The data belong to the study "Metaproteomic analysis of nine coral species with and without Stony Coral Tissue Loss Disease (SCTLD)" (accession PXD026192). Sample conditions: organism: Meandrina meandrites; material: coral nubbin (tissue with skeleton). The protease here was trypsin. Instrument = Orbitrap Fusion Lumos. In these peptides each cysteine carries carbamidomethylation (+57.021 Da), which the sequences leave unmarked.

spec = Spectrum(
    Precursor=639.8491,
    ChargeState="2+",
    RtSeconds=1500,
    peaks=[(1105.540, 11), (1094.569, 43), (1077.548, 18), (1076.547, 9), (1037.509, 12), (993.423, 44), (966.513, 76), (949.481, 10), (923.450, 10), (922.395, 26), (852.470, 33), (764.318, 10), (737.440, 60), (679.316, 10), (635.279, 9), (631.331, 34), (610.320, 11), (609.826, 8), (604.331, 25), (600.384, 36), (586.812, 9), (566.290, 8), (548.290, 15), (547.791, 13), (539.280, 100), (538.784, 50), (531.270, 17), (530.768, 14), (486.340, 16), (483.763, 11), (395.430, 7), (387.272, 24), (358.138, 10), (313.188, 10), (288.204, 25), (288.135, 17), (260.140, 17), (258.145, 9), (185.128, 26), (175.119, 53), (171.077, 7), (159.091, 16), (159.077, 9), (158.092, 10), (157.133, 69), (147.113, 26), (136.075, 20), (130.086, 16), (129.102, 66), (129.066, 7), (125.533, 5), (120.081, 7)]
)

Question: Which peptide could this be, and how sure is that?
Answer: ALQNNHDVVLR (very high)

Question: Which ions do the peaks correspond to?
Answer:
| m/z | ion |
|---|---|
| 175.119 | y1 |
| 288.204 | y2 |
| 387.272 | y3 |
| 486.340 | y4 |
| 852.470 | y7 |
| 966.513 | y8 |
| 483.763 | y8^2 |
| 1094.569 | y9 |
| 547.791 | y9^2 |
| 604.331 | y10^2 |
| 185.128 | b2 |
| 313.188 | b3 |
| 158.092 | y1-17 |
| 949.481 | y8-17 |
| 1077.548 | y9-17 |
| 538.784 | y9-18^2 |
| 539.280 | y9-17^2 |
| 157.133 | a2 |
| 631.331 | p-17^2 |
| 548.290 | y9^2 13C |

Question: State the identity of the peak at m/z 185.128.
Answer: For m/z 185.128, the assignment is b2: the first 2 residues (AL), charge 1+.

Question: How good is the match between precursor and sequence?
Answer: With a calculated m/z of 639.8493, the error comes to -0.3 ppm.

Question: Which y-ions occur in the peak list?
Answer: y1, y2, y3, y4, y7, y8, y9 and y10.

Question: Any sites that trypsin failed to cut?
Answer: No, none.